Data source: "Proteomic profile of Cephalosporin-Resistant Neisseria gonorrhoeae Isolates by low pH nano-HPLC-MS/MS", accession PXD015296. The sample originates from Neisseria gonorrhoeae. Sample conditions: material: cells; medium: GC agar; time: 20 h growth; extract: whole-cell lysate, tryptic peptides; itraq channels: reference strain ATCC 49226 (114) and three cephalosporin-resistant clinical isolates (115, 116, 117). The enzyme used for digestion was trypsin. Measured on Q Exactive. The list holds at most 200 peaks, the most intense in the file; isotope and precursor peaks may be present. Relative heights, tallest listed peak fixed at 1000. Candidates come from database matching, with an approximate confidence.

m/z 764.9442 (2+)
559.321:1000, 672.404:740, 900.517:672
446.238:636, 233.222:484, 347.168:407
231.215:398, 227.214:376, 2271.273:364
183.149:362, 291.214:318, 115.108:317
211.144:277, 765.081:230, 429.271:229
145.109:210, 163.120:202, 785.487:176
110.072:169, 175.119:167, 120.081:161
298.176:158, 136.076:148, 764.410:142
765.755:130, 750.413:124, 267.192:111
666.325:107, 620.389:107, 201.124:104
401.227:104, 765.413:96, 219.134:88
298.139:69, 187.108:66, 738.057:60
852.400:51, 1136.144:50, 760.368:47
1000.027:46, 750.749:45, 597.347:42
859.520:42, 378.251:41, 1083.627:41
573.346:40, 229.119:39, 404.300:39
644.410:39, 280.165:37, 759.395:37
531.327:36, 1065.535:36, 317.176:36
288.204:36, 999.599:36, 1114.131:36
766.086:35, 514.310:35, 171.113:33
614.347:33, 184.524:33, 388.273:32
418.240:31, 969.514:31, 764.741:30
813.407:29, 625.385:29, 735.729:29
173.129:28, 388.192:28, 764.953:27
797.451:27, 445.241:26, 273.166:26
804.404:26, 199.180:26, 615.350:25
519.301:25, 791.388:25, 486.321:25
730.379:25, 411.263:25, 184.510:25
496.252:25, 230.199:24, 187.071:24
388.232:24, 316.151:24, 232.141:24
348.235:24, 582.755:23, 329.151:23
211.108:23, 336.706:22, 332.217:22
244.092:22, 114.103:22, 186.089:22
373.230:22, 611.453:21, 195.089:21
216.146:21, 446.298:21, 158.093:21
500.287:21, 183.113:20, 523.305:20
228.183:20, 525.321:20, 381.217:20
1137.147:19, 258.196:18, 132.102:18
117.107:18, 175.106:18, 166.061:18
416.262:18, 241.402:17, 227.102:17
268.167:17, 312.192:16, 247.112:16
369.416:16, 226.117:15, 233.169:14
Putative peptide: [iTRAQ4plex]-SDVLLLDVTPLSL, 90%
PTMs: an iTRAQ 4-plex tag on the N-terminus | Chemical formula: C67[13C]3H121N14[15N]O22 | Precursor mass error: -9.4 ppm | Backbone bonds with an ion: 11 of 12 | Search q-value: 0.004 | From protein: Chaperone protein DnaK (dnaK, Q5F6W5) | Location: 388-400 | Organism: Neisseria gonorrhoeae | Termini: one end was not made by the enzyme
Identified fragments: 114.103 tag reporter; 115.108 tag reporter; 117.107 tag reporter; 132.102 y1; 145.109 intact tag; 201.124 y2-H2O; 219.134 y2; 232.141 b1; 280.165 int VTP-H2O; 298.139 int DVT-H2O; 298.176 int VTP; 312.192 int TPL; 316.151 int DVT; 332.217 y3; 347.168 b2; 411.263 y4-H2O; 418.240 a3; 429.271 y4; 446.238 b3; 531.327 a4; 559.321 b4; 644.410 a5; 672.404 b5; 764.953 parent++; 785.487 b6; 900.517 b7